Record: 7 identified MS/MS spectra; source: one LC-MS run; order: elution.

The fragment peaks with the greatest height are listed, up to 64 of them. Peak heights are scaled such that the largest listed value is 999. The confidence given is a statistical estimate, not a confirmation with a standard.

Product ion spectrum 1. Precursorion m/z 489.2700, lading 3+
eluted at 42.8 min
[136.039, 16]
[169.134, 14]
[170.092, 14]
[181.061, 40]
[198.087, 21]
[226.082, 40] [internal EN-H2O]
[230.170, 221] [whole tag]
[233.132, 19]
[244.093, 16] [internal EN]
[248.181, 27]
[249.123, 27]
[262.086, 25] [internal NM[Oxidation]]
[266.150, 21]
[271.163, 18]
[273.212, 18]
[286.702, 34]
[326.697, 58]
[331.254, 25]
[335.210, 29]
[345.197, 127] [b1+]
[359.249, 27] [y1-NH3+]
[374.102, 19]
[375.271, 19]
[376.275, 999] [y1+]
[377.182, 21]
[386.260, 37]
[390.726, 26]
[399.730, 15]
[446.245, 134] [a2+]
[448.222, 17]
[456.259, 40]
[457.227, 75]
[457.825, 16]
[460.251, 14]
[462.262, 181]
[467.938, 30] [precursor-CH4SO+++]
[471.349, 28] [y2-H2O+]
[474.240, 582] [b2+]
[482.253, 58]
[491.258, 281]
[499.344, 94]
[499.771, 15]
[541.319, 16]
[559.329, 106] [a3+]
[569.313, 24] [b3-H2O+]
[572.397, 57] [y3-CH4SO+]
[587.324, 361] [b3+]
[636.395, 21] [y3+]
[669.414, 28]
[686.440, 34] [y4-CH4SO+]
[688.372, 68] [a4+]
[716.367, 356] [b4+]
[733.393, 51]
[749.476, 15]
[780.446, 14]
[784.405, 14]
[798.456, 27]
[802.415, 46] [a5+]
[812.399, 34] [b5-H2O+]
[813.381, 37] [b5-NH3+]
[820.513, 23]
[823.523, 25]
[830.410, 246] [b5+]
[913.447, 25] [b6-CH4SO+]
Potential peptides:
  [TMT6plex]-DEIENM[Oxidation]IK[TMT6plex] (high, 98%)
Formula: C57[13C]8H110N12[15N]2O21S | Precursor mass error: -1.2 ppm | Bond coverage: 6 of 7 | Organism: Drosophila melanogaster | Observed mass: 1464.788 Da

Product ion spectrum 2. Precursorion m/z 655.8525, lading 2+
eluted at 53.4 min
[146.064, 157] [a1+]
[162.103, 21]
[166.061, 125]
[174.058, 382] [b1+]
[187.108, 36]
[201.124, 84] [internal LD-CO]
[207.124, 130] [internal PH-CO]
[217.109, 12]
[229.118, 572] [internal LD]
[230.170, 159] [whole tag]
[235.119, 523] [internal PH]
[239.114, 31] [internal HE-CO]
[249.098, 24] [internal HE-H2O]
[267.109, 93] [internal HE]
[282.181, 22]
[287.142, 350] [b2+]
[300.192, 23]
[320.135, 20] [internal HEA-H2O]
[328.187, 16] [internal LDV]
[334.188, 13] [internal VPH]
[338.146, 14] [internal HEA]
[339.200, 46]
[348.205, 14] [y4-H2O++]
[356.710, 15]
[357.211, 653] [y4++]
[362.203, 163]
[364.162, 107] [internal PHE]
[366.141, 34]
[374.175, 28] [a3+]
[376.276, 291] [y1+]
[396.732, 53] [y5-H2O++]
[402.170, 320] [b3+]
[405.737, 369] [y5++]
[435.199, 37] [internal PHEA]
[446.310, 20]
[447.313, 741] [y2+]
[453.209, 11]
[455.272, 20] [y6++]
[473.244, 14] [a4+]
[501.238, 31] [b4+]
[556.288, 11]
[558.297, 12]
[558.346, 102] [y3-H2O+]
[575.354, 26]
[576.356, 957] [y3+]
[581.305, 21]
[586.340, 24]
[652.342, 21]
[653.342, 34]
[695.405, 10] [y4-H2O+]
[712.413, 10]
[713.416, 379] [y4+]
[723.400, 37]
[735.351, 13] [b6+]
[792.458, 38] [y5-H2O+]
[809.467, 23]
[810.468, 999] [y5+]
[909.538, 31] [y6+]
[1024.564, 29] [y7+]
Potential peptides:
  [Acetyl]-MLDVPHEAK[TMT6plex] (high, 99%)
Formula: C55[13C]4H96N13[15N]O17S | Precursor mass error: +0.1 ppm | Bond coverage: 8 of 8 | Organism: Drosophila melanogaster | Observed mass: 1309.690 Da

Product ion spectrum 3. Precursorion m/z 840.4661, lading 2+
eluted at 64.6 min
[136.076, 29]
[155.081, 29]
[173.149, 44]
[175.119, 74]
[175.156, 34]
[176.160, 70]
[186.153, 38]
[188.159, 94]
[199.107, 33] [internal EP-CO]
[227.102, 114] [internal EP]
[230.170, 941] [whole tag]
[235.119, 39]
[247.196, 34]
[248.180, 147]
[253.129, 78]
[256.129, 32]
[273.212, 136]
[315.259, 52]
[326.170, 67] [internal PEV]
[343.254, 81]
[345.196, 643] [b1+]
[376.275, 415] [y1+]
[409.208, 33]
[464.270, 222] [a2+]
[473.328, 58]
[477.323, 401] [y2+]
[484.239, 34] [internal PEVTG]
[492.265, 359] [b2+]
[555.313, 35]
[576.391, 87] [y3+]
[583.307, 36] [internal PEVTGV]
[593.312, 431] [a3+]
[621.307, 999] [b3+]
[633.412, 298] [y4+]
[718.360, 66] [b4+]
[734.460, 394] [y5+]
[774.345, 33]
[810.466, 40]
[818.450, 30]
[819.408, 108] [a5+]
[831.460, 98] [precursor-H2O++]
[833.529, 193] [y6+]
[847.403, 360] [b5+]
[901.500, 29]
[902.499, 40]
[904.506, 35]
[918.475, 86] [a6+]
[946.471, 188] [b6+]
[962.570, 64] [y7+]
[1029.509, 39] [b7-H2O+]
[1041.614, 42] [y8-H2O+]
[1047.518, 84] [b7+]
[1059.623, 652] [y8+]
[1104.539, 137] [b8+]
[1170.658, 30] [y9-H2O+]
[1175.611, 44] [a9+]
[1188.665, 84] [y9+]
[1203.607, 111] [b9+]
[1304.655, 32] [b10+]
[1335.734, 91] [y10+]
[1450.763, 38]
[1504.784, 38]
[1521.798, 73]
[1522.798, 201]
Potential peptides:
  [TMT6plex]-DFEPEVTGVTK[TMT6plex] (high, 99%)
Formula: C70[13C]8H124N14[15N]2O24 | Precursor mass error: -0.4 ppm | Bond coverage: 10 of 10 | Observed mass: 1678.918 Da

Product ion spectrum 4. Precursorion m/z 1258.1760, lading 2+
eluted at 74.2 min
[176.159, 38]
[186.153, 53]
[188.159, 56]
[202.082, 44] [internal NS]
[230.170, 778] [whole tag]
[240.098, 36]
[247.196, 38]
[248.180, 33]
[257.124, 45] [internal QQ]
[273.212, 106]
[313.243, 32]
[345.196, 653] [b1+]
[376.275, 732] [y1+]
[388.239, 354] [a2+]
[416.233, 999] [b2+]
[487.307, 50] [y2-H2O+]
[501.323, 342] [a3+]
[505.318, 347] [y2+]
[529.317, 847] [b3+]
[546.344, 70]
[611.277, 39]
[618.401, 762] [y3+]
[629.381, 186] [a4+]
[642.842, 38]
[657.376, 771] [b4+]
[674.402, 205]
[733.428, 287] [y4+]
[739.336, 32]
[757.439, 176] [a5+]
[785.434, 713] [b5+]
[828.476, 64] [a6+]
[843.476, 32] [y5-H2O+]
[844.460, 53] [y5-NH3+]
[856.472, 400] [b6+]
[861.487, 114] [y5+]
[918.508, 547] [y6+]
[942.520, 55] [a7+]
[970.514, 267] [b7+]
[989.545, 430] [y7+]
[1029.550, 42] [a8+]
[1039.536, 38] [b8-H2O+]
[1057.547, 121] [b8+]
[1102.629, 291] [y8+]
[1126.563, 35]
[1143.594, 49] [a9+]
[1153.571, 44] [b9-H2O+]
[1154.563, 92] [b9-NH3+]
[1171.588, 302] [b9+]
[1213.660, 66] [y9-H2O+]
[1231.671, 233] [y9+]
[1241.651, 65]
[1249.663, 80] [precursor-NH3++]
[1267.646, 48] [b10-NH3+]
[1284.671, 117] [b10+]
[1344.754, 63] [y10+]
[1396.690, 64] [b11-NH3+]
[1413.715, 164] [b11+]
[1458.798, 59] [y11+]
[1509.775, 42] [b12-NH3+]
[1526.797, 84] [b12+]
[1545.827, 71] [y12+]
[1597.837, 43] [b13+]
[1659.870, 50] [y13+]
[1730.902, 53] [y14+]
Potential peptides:
  [TMT6plex]-DAIQQANSNIELAGQDLEK[TMT6plex] (high, 99%)
Formula: C101[13C]8H181N27[15N]2O38 | Precursor mass error: +1.7 ppm | Bond coverage: 18 of 18 | Organism: Drosophila melanogaster | Observed mass: 2514.337 Da

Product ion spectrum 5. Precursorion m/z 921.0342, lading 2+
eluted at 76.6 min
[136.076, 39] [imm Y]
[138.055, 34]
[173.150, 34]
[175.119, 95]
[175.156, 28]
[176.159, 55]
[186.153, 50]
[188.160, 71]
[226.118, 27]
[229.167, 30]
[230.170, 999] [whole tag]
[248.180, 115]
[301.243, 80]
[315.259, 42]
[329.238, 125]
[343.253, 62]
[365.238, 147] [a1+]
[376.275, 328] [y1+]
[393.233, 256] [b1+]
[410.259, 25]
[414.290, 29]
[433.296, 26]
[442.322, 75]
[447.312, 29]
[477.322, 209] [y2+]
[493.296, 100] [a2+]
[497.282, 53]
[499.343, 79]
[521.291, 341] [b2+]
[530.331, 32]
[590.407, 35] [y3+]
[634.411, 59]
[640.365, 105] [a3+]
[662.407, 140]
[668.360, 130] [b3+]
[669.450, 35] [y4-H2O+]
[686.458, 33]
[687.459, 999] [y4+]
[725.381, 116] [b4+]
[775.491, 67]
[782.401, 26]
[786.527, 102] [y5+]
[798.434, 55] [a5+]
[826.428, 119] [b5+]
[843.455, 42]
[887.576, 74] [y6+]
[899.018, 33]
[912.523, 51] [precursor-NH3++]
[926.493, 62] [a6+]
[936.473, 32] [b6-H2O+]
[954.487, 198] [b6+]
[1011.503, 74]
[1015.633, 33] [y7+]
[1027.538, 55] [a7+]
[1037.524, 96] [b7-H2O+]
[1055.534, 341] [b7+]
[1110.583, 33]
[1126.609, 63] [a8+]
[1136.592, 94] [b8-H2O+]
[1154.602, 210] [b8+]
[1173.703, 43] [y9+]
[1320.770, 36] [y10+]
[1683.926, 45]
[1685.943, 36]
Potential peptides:
  [TMT6plex]-YQFGTQTVPLTK[TMT6plex] (high, 99%)
Formula: C80[13C]8H139N17[15N]2O23 | Precursor mass error: +2.1 ppm | Bond coverage: 11 of 11 | Observed mass: 1840.054 Da

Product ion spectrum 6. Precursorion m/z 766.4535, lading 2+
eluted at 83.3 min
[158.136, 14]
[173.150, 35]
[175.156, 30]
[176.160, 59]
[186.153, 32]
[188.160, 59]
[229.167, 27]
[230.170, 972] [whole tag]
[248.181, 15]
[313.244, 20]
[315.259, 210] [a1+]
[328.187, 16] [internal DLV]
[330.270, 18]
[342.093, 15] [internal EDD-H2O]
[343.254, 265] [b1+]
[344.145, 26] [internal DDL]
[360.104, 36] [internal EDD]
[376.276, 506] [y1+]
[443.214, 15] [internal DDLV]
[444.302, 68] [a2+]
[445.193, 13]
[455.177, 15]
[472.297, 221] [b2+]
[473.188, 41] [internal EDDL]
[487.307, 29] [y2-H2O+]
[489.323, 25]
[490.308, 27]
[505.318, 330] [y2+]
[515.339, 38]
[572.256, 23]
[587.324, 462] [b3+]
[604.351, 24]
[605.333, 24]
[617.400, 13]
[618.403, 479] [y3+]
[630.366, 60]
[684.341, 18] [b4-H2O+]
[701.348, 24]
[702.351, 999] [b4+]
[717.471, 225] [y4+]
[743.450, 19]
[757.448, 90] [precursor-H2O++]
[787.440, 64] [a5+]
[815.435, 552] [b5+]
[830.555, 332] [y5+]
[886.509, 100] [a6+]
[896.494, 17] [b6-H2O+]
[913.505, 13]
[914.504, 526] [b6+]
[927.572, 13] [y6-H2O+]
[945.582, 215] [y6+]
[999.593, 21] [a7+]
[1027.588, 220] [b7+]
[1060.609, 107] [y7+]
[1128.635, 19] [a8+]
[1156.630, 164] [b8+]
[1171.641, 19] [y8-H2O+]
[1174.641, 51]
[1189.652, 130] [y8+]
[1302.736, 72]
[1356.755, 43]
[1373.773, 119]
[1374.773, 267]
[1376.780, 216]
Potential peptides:
  [TMT6plex]-LEDDLVLEK[TMT6plex] (high, 99%)
Formula: C63[13C]8H120N12[15N]2O22 | Precursor mass error: +0.9 ppm | Bond coverage: 8 of 8 | Organism: Drosophila melanogaster | Observed mass: 1530.892 Da

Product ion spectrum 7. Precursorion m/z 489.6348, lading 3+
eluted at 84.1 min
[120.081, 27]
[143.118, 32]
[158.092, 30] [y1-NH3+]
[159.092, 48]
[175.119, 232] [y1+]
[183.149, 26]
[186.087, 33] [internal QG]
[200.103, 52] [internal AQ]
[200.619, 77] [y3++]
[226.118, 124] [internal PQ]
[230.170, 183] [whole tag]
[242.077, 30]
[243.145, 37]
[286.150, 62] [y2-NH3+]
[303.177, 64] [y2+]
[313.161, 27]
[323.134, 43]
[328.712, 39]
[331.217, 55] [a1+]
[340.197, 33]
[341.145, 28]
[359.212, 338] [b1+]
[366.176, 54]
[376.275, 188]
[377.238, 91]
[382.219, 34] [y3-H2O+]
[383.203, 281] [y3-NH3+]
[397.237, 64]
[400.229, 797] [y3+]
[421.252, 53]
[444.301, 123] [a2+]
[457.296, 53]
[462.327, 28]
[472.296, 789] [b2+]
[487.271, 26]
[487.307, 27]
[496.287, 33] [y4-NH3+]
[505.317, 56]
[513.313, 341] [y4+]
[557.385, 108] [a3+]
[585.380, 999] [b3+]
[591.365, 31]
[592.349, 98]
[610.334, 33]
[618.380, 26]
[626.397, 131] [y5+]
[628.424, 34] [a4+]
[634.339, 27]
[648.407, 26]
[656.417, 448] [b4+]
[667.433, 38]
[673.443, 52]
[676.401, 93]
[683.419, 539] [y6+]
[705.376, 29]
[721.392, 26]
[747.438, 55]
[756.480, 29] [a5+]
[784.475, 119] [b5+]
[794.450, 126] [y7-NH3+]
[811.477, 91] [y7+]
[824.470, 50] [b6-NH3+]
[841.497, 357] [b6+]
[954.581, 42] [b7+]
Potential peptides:
  [TMT6plex]-ELLAQGLLPQR (high, 99%)
Formula: C63[13C]4H116N17[15N]O18 | Precursor mass error: +0.4 ppm | Bond coverage: 10 of 10 | Organism: Drosophila melanogaster | Observed mass: 1465.883 Da

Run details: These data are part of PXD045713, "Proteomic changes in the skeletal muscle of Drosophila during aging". The sample was prepared from Drosophila melanogaster. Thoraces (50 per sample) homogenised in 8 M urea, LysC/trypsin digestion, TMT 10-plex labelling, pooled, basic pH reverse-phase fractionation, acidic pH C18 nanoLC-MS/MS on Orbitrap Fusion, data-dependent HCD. Sample conditions: run type: fraction series; strain: w1118; material: thorax (skeletal muscle), male; mixed conditions: age 1 week and 8 weeks; fraction: 6. Proteolytic enzyme: trypsin. Instrument: Orbitrap Fusion, HCD.